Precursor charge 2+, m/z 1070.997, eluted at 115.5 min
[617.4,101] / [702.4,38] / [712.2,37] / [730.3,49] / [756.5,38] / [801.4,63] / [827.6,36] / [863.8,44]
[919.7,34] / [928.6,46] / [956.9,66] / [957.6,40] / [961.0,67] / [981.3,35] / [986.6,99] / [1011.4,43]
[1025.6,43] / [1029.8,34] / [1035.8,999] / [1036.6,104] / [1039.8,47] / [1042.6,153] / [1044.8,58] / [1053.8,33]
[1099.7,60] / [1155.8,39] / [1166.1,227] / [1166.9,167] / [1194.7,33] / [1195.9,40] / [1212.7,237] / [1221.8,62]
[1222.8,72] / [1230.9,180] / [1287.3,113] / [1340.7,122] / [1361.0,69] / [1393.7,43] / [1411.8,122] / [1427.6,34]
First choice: (cam)-DITDDIAQGLNTSYETAEK - 0.20; DITDD(cam)IAQGLNTSYETAEK - 0.10; DITD(cam)DIAQGLNTSYETAEK - 0.10; something unlisted - 0.60
Ion assignments (best match): 617.4 b5, 702.4 a6, 801.4 b7, 827.6 y7, 986.6 b9, 1025.6 y9-NH3, 1042.6 y9, 1099.7 b10, 1155.8 y10, 1194.7 y11-H2O, 1212.7 y11, 1340.7 y12, 1393.7 y13-H2O, 1411.8 y13

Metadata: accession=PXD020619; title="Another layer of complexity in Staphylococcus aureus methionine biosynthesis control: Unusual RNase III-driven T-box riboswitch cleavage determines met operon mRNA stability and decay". Sample organism: Staphylococcus aureus subsp. aureus str. Newman. Recorded for this sample: strain: Newman; material: cells; medium: chemically defined medium without methionine; treatment: methionine addition after methionine deprivation; dose: 10 mM methionine; time: 240 min after methionine addition; method: Orbitrap Elite, label-free. enzyme=trypsin. Frag. method: CID. The fragment scans are low resolution (about ±0.5 m/z).